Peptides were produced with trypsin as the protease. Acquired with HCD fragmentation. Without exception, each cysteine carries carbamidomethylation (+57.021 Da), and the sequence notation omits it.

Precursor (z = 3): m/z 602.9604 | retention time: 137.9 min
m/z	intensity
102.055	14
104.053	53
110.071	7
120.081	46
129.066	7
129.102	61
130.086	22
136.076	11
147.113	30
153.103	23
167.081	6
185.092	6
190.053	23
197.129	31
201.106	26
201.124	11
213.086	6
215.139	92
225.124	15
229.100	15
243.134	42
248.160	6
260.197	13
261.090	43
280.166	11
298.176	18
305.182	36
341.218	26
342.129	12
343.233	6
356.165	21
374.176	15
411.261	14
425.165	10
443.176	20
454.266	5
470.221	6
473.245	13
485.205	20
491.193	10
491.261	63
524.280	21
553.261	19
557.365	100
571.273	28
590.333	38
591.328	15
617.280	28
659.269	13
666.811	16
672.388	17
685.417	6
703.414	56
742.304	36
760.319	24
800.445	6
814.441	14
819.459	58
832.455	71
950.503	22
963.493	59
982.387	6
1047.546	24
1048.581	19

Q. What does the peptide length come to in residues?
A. Residue count: 15.

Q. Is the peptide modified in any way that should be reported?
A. Yes. Mods: acetylation on the N-terminus and oxidation on M1.

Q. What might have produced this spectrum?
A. [Acetyl]-M[Oxidation]KPDETPMFDPSLLK (confident, 99%)

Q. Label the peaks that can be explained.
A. 102.055 [Imm-E], 104.053 [Imm-M], 120.081 [Imm-F], 129.102 [y1-H2O], 130.086 [y1-NH3], 147.113 [y1], 190.053 [b1], 260.197 [y2], 280.166 [internal-PSL-H2O], 298.176 [internal-PSL], 342.129 [internal-PDE], 411.261 [internal-PSLL], 443.176 [internal-PDET], 470.221 [internal-KPDE], 491.193 [internal-PMFD], 524.280 [y9^2+], 557.365 [y5], 659.269 [b5], 672.388 [y6], 742.304 [b6-H2O], 760.319 [b6], 819.459 [y7], 950.503 [y8], 1047.546 [y9]